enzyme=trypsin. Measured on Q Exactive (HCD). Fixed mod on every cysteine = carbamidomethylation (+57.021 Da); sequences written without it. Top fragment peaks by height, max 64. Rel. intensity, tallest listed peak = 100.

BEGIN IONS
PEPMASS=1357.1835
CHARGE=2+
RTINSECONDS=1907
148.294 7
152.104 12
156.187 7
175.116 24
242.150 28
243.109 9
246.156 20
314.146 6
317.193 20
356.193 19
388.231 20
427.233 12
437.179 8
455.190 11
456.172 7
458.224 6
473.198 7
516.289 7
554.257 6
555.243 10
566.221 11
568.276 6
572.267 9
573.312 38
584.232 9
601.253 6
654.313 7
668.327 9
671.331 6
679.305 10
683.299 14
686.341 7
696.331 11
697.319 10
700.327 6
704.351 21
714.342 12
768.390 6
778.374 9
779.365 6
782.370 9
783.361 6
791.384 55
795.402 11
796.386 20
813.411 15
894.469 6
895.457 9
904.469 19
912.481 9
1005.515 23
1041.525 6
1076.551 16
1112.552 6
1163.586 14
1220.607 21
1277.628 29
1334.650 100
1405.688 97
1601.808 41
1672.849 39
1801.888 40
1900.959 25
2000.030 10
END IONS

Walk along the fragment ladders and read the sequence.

The precursor at m/z 1357.1835, charge 2+, has a neutral mass of 2712.352 Da.

y series, read from the C-terminus, beginning at water plus a proton (19.018):
y2 246.156: +227.138 = a gap, perhaps A + R, or L/I + N, or Q + V
y3 317.193: +71.037 = A
y4 388.231: +71.038 = A
y5 516.289: +128.058 = Q
y6 573.312: +57.023 = G
y7 704.351: +131.039 = M
y8 791.384: +87.033 = S
y9 904.469: +113.085 = L/I
y10 1005.515: +101.046 = T
y11 1076.551: +71.036 = A
y12 1163.586: +87.035 = S
y13 1220.607: +57.021 = G
y14 1277.628: +57.021 = G
y15 1334.650: +57.022 = G
y16 1405.688: +71.038 = A
y 1601.808: +196.120 = a gap, perhaps P + V
y 1672.849: +71.041 = A
y 1801.888: +129.039 = E
y 1900.959: +99.071 = V
y 2000.030: +99.071 = V
Last y -> MH+ (whole peptide): 713.33 = an open gap

From a start of one proton (1.007), the b ions read from the N-terminal end:
b2 242.150: +241.143 = a gap, perhaps L/I + Q
b3 356.193: +114.043 = N
b4 427.233: +71.040 = A
b 714.342: +287.109 = a gap, perhaps T + W
b 813.411: +99.069 = V
b 912.481: +99.070 = V
b 1041.525: +129.044 = E
b 1112.552: +71.027 = A

What the steps support is [gap 241.143]NA[gap 287.109]VVEA[gap 196.120]AGGGSATLSMGQAA[gap 227.138]; they leave the rest open. Any L could be I.

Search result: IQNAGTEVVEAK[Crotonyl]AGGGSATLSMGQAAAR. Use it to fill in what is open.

Gap 241.143 -> IQ (241.143)
Gap 287.109 -> GTE (287.112)
Gap 196.120 -> K[Crotonyl] (196.121)
Gap 227.138 -> AR (227.138)
Calculated mass 2712.350 Da; observed 2712.352 Da.

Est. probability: 99%
Assigned peaks: 246.156 [y2] | 317.193 [y3] | 388.231 [y4] | 516.289 [y5] | 573.312 [y6] | 704.351 [y7] | 791.384 [y8] | 904.469 [y9] | 1005.515 [y10] | 1076.551 [y11] | 1163.586 [y12] | 1220.607 [y13] | 1277.628 [y14] | 1334.650 [y15] | 1405.688 [y16] | 1601.808 [y17] | 1672.849 [y18] | 1801.888 [y19] | 1900.959 [y20] | 2000.030 [y21] | 242.150 [b2] | 356.193 [b3] | 427.233 [b4] | 714.342 [b7] | 813.411 [b8] | 912.481 [b9] | 1041.525 [b10] | 1112.552 [b11] | 568.276 [b6-NH3] | 696.331 [b7-H2O] | 697.319 [b7-NH3] | 795.402 [b8-H2O] | 796.386 [b8-NH3] | 894.469 [b9-H2O] | 895.457 [b9-NH3] | 243.109 [internal-QN] | 314.146 [internal-QNA]